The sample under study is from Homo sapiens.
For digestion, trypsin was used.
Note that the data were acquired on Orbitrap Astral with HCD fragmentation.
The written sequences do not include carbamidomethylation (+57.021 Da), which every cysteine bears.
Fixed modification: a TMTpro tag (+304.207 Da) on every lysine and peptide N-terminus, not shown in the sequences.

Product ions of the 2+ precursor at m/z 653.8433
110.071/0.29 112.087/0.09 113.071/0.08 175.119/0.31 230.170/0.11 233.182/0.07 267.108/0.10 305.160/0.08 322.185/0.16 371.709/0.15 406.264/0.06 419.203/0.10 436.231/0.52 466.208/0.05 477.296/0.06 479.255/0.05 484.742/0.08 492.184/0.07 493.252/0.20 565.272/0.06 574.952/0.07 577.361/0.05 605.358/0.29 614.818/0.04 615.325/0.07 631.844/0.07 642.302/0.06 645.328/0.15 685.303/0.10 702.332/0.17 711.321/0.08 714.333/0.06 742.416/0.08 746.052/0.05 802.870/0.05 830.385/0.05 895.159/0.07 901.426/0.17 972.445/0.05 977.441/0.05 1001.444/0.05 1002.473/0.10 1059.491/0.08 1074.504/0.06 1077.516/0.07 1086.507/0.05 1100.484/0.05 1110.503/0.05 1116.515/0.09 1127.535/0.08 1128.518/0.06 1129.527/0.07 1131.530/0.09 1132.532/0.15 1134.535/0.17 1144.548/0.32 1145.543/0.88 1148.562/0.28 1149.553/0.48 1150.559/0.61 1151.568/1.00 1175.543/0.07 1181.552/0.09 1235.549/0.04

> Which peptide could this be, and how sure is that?
TAQHENFR (0.99)

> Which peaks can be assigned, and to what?
110.071 → immonium H
112.087 → immonium R-NH3
175.119 → y1
305.160 → y2-NH3
322.185 → y2
371.709 → b4^2+
406.264 → b1
419.203 → y3-NH3
436.231 → y3
477.296 → b2
484.742 → b6-NH3^2+
493.252 → b6^2+
565.272 → y4
577.361 → a3
605.358 → b3
645.328 → precursor-NH3^2+
685.303 → y5-NH3
702.332 → y5
742.416 → b4
830.385 → y6
901.426 → y7

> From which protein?
Ubiquitin carboxyl-terminal hydrolase isozyme L1 (UCHL1, P09936), residues 56 to 63.